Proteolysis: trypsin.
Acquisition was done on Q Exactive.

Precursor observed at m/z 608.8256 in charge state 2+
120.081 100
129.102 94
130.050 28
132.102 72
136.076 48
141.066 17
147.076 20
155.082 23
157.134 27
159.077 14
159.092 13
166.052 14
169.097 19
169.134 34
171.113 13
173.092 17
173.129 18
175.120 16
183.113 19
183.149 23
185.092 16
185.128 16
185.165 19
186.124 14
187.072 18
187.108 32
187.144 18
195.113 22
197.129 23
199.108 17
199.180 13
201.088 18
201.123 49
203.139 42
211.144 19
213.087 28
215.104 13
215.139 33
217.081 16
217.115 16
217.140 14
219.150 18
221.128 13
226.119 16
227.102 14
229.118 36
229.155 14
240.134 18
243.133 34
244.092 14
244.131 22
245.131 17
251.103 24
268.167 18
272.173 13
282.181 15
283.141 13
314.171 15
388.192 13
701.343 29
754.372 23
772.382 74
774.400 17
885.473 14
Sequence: DGKTVEAAIEAL
Estimated confidence: 0.80
Observed mass: 1215.637 Da
What each peak is: y1 (132.102), y2-H2O (185.128), y2 (203.139), b3-H2O (283.141), y3-H2O (314.171), b7 (701.343), b8-H2O (754.372), b8 (772.382), b9 (885.473)